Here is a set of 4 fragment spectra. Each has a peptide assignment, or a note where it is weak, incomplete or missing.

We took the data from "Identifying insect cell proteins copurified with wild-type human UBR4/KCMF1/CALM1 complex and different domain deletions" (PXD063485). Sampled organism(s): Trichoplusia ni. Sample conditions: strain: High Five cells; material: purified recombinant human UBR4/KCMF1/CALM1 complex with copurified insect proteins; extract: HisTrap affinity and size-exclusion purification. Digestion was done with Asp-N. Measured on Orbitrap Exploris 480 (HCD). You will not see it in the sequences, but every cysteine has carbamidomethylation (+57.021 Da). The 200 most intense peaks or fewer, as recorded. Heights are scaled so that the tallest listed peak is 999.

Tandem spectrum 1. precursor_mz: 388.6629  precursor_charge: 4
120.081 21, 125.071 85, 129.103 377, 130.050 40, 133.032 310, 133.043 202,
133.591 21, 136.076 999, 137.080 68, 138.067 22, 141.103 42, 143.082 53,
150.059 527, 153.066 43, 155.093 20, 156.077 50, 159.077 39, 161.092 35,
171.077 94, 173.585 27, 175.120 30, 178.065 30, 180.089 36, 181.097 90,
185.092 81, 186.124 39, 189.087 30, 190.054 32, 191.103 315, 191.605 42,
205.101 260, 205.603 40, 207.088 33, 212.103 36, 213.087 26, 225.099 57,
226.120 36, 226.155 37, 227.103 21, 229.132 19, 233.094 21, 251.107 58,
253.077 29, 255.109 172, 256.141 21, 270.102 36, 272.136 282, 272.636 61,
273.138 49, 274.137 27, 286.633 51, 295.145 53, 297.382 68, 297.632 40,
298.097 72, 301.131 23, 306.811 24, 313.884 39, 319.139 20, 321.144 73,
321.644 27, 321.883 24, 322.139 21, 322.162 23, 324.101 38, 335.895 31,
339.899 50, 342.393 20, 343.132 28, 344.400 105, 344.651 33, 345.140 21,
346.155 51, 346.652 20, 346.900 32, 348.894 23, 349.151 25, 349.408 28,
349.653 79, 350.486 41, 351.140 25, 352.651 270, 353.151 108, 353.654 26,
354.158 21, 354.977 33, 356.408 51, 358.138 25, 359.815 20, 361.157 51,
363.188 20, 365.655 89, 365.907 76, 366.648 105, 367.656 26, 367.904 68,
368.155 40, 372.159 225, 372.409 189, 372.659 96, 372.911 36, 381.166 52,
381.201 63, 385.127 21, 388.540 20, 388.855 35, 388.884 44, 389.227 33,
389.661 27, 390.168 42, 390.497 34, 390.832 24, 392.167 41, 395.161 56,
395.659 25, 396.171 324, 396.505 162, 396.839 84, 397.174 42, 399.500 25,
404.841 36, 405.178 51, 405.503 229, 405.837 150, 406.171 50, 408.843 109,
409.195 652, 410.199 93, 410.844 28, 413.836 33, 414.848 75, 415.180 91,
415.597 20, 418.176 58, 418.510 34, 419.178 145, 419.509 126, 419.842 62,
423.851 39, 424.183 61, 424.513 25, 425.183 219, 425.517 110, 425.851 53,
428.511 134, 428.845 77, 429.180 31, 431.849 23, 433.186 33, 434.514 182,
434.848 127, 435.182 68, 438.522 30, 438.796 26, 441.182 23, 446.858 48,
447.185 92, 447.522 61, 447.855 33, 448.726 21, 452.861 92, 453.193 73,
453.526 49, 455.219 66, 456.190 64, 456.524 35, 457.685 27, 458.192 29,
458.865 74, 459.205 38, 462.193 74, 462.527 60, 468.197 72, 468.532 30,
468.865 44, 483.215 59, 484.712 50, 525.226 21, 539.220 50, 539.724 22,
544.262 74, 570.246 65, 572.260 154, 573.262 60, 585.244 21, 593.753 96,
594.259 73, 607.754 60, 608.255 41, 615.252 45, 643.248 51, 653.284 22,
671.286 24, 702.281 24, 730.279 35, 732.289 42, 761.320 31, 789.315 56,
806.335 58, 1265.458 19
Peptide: no reliable match
Neutral mass: 1550.622 Da

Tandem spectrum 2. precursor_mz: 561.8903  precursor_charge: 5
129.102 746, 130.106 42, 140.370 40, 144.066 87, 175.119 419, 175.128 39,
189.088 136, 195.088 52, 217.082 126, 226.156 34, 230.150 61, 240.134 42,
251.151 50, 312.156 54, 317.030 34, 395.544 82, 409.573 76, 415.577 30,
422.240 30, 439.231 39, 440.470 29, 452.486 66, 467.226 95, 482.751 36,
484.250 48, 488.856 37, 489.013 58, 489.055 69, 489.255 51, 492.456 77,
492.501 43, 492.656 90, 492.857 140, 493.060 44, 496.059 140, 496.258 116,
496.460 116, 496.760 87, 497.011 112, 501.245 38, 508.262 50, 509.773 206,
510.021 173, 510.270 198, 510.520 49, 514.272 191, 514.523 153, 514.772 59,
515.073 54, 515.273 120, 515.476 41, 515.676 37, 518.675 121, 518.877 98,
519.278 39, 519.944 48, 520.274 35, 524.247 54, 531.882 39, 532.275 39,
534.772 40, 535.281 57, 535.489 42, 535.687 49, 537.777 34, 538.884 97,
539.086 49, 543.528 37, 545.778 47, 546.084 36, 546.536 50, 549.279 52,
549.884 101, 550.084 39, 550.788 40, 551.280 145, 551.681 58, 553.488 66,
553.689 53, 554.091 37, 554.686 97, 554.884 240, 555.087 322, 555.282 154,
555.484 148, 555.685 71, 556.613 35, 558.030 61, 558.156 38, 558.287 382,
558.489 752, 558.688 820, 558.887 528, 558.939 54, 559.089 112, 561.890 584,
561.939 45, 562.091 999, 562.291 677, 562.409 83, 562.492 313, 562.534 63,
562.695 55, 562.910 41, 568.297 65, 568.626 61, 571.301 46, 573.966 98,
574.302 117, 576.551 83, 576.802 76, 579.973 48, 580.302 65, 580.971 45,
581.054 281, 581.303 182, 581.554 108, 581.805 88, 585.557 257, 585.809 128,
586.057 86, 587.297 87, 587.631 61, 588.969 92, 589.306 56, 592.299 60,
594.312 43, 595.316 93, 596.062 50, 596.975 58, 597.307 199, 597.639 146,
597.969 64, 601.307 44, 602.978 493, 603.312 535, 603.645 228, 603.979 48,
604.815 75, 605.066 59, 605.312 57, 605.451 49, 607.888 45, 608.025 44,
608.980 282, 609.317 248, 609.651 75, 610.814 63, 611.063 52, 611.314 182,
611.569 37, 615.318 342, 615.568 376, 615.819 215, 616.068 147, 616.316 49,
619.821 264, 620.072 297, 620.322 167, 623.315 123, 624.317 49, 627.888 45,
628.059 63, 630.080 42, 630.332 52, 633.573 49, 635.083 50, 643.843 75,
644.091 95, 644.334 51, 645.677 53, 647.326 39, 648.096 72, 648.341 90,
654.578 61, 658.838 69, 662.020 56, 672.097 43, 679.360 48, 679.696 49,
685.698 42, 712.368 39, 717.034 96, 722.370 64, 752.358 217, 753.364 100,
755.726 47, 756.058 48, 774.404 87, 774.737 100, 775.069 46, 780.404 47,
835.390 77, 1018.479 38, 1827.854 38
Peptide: DTLHGVETKSYGSGERRRSRSRDR
ID confidence: 0.90
Modified residues: none
Bond coverage: 11 of 23
Protein match: Cleavage and polyadenylation specificity factor subunit 6 (LOC113500207, A0A7E5W943)
Neutral mass: 2804.415 Da
Order taken from the database: T8-K9, Y11-E15, R16-D23
Peak labels: 175.119 y1, 189.088 a2, 217.082 b2, 415.577 y9+++, 439.231 a4, 467.226 b4, 496.059 y21^5, 496.258 y21^5 iso1, 496.460 y21^5 iso2, 518.675 y22^5, 518.877 y22^5 iso1, 524.247 b5, 534.772 b10++, 538.884 y23^5, 539.086 y23^5 iso1, 558.287 precursor-H2O^5, 558.489 precursor-NH3^5, 558.688 precursor-NH3^5 iso1, 558.887 precursor-NH3^5 iso2, 559.089 precursor-NH3^5 iso3, 561.890 precursor^5, 562.091 precursor^5 iso1, 562.291 precursor^5 iso2, 562.492 precursor^5 iso3, 579.973 y14+++, 580.302 y14+++ iso1, 595.316 a6, 608.980 y15+++, 609.317 y15+++ iso1, 609.651 y15+++ iso2, 623.315 b6, 624.317 b6 iso1, 752.358 b7, 753.364 b7 iso1, 780.404 y20+++, 835.390 b8-H2O

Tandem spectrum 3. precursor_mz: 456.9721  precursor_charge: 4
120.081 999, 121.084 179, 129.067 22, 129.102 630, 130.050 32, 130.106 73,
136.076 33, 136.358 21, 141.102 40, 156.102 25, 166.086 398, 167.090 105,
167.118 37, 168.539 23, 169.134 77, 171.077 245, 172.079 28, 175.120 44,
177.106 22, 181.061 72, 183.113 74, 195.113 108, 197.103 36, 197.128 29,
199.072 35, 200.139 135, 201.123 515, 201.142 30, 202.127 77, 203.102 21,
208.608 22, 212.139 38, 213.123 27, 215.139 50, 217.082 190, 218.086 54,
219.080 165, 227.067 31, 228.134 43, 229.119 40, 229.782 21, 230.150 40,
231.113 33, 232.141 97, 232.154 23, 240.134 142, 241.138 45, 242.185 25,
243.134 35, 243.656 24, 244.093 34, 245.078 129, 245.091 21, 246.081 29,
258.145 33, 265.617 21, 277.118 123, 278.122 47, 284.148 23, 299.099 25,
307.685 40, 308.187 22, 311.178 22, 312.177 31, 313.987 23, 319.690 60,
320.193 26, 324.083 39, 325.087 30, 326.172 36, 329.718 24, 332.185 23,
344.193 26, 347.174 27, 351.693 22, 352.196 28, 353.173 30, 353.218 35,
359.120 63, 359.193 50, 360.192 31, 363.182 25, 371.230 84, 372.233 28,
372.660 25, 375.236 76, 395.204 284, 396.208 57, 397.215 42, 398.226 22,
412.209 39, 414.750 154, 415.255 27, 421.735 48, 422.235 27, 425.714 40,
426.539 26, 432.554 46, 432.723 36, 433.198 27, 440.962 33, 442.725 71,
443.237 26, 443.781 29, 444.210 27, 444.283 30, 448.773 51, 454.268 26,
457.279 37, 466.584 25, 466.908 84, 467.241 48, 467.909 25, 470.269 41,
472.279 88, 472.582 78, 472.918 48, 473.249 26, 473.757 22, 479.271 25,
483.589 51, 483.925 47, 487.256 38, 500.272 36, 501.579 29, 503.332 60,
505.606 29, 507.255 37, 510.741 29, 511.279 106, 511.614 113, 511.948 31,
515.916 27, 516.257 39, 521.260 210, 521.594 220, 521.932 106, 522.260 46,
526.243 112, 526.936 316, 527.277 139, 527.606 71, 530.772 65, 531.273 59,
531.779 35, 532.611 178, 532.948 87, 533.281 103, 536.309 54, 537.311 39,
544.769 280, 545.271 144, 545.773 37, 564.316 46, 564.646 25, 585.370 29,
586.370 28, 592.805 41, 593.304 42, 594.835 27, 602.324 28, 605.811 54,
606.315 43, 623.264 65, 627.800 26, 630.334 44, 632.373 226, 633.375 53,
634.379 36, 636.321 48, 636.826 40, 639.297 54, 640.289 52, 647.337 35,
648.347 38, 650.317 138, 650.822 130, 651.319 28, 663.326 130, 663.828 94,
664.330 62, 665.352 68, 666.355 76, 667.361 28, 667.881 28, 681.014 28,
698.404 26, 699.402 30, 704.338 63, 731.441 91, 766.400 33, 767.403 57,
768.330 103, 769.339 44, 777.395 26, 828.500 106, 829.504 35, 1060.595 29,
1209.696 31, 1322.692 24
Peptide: DMPIRRDFGPNMGRY
ID confidence: 0.95
Modified residues: none
Bond coverage: 7 of 14
Protein match: Zinc finger protein on ecdysone puffs isoform X1 (LOC113494806, A0A7E5VLA1)
Neutral mass: 1823.859 Da
Order taken from the database: D1-M2, P3-D7, G13-Y15
Peak labels: 120.081 imm(F), 121.084 imm(F) iso1, 136.076 imm(Y), 219.080 a2, 395.204 y3, 396.208 y3 iso1, 442.725 b7++, 507.255 b8-H2O++, 516.257 b8++, 526.243 y4, 526.936 y13+++, 544.769 b9++, 545.271 b9++ iso1, 545.773 b9++ iso2, 593.304 b10++, 623.264 y5-NH3, 640.289 y5, 650.317 b11++, 650.822 b11++ iso1, 651.319 b11++ iso2

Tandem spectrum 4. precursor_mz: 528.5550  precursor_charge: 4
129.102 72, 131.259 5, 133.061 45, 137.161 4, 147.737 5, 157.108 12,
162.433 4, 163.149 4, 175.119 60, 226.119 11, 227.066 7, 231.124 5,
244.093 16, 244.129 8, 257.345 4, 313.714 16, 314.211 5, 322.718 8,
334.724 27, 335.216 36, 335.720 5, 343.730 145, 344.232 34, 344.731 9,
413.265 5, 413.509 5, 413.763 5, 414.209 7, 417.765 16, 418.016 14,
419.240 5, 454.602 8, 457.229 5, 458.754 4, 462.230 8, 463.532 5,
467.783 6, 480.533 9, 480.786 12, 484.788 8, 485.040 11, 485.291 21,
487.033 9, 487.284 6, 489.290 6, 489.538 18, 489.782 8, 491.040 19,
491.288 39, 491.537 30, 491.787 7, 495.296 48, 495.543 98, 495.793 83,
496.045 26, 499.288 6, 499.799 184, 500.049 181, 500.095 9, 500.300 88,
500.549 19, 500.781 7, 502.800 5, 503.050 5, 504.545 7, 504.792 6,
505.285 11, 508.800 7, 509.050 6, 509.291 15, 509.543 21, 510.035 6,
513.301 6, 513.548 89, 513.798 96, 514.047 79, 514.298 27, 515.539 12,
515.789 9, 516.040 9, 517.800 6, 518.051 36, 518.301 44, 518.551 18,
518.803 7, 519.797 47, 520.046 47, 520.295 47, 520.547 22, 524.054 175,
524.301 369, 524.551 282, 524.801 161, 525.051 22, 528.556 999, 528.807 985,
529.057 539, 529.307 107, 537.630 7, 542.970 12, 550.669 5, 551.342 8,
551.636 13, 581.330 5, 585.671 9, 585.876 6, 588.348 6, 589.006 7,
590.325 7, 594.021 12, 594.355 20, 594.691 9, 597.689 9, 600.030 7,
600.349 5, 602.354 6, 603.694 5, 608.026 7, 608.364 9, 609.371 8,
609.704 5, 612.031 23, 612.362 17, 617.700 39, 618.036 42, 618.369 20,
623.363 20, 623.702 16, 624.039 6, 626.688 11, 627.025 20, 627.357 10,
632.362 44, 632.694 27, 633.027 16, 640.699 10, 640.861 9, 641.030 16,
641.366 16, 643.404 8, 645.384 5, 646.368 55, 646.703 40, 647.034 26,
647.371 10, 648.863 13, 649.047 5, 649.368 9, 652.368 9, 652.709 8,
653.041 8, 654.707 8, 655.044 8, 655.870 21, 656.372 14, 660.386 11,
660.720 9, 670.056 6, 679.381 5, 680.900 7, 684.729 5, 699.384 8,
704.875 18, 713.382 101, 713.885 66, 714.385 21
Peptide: DKLKHEAKDKSKLKSNKN
ID confidence: 0.50
Alternative assignments: other [0.50]
Neutral mass: 2110.191 Da
Peak labels: 133.061 y1, 226.119 b2-H2O, 244.129 b2, 344.232 int KSK, 462.230 y4, 499.799 y17++++, 500.049 y17++++ iso1, 500.300 y17++++ iso2, 500.549 y17++++ iso3, 524.054 precursor-H2O++++, 524.301 precursor-NH3++++, 524.551 precursor-NH3++++ iso1, 524.801 precursor-NH3++++ iso2, 525.051 precursor-NH3++++ iso3, 528.556 precursor++++, 528.807 precursor++++ iso1, 529.057 precursor++++ iso2, 529.307 precursor++++ iso3, 542.970 y14+++, 550.669 b14+++, 581.330 y10++, 585.671 y15+++, 590.325 y5, 617.700 b16+++, 618.036 b16+++ iso1, 618.369 b16+++ iso2, 623.363 y16+++, 623.702 y16+++ iso1, 624.039 y16+++ iso2, 640.861 b11++, 645.384 y11++, 660.386 b17+++, 660.720 b17+++ iso1, 680.900 y12++